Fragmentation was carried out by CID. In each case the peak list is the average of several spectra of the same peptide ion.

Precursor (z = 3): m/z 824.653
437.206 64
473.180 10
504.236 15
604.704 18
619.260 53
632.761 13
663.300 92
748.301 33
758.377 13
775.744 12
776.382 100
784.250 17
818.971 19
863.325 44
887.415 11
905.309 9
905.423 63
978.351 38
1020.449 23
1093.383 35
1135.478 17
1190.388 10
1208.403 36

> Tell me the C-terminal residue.
Arginine, written R.

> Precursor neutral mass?
By the relation M = (m/z − 1.00728) × 3, M is 2470.937 Da.

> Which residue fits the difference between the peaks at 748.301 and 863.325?
A gap of 115.024 fits aspartate (D), residue mass 115.027.

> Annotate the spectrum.
y4+ 504.236; y5+ +D 619.260; y6+ +E 748.301; y7+ +D 863.325; y8+ +D 978.351; y9+ +D 1093.383; y10+ +D 1208.403; y10++ 604.704; y13++ +DDE 784.250; y15++ +LE 905.309; b4+ 437.206; b6+ +PE 663.300; b7+ +L 776.382; b8+ +E 905.423; b9+ +D 1020.449; b10+ +D 1135.478; b11++ +E 632.761; y10-H2O+ 1190.388; y13-NH3++ 775.744; b7-H2O+ 758.377; b8-H2O+ 887.415; precursor-NH3+++ 818.971; int(LEDD) 473.180

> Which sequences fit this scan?
HAVEPELEDDEDDDDEDDDVR
How sure: 99%

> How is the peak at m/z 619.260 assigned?
Peak at m/z 619.260, assigned y5+: the last 5 residues (DDDVR), charge 1+.

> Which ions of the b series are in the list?
b4, b6, b7, b8, b9, b10 and b11.